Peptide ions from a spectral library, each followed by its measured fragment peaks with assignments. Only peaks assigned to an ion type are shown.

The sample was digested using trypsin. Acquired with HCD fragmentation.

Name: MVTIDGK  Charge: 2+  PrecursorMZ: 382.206
* 72.082  36 (Imm-V)
* 74.061  16 (Imm-T)
* 84.081  25 (Imm-K-NH3)
* 86.097  62 (Imm-L/I)
* 88.040  7 (Imm-D)
* 101.108  3 (Imm-K)
* 104.053  100 (Imm-M)
* 129.102  33 (y1-H2O)
* 130.086  13 (y1-NH3)
* 147.113  21 (y1)
* 173.129  9 (internal VT-CO)
* 183.113  3 (internal VT-H2O)
* 186.124  7 (y2-H2O)
* 187.144  19 (internal TI-CO)
* 197.129  28 (internal TI-H2O)
* 201.124  9 (internal VT)
* 203.121  97 (a2)
* 204.136  43 (y2)
* 215.139  20 (internal TI)
* 231.116  15 (b2)
* 258.145  10 (y5-H2O 2+)
* 301.154  5 (y3-H2O)
* 319.161  41 (y3)
* 330.166  4 (internal TID)
* 432.245  8 (y4)
* 515.281  2 (y5-H2O)
* 533.293  39 (y5)
* 614.350  3 (y6-H2O)
* 632.358  19 (y6)
Chance of being right: 0.99

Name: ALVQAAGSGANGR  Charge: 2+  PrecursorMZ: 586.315
* 84.045  20 (Imm-Q-NH3)
* 86.097  34 (Imm-L/I)
* 101.072  23 (Imm-Q)
* 117.066  16 (internal GS-CO)
* 143.082  6 (internal AA)
* 145.061  33 (internal GS)
* 157.134  53 (a2)
* 175.119  21 (y1)
* 185.129  85 (b2)
* 186.088  7 (internal AN)
* 200.103  25 (internal QA)
* 228.134  39 (internal VQ)
* 271.140  13 (internal QAA)
* 284.197  17 (b3)
* 299.172  14 (internal VQA)
* 412.254  7 (b4)
* 435.713  25 (y10-H2O 2+)
* 474.245  16 (y5)
* 561.273  14 (y6)
* 618.296  74 (y7)
* 689.333  83 (y8)
* 760.370  100 (y9)
* 871.409  17 (y10-NH3)
* 888.429  49 (y10)
* 987.497  11 (y11)
Chance of being right: 0.99

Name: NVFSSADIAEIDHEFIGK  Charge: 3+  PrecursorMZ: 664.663
* 147.113  12 (y1)
* 157.134  10 (internal IA-CO)
* 185.129  5 (internal IA)
* 186.124  100 (a2)
* 201.124  12 (internal DI-CO)
* 204.135  21 (y2)
* 207.113  9 (internal FS-CO)
* 214.119  26 (b2)
* 215.139  9 (internal EI-CO)
* 217.098  6 (internal FS-H2O)
* 229.118  9 (internal DI)
* 235.108  8 (internal FS)
* 243.134  8 (internal EI)
* 274.104  13 (internal SAD)
* 317.219  8 (y3)
* 361.136  17 (internal SSAD)
* 361.187  6 (b3)
* 464.286  9 (y4)
* 593.332  5 (y5)
* 730.392  13 (y6)
* 772.881  5 (y14 2+)
* 816.400  6 (y15 2+)
* 845.417  11 (y7)
* 889.931  5 (y16 2+)
* 958.498  11 (y8)
* 1087.541  16 (y9)
* 1158.578  32 (y10)
* 1271.665  6 (y11)
* 1386.699  9 (y12)
Chance of being right: 0.99

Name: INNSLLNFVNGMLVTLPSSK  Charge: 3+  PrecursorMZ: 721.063
* 173.129  9 (internal SL-CO)
* 183.113  6 (internal SL-H2O)
* 201.124  9 (internal SL)
* 228.133  16 (b2)
* 234.145  13 (y2)
* 303.112  8 (internal NGM)
* 321.177  10 (y3)
* 400.218  8 (y4-H2O)
* 411.198  7 (b4-H2O)
* 418.230  100 (y4)
* 429.210  6 (b4)
* 531.315  16 (y5)
* 542.293  11 (b5)
* 632.361  46 (y6)
* 731.431  36 (y7)
* 844.522  23 (y8)
* 899.470  8 (b8-NH3)
* 916.490  10 (b8)
* 1032.575  8 (y10)
* 1146.621  12 (y11)
* 1186.616  6 (b11)
Chance of being right: 0.99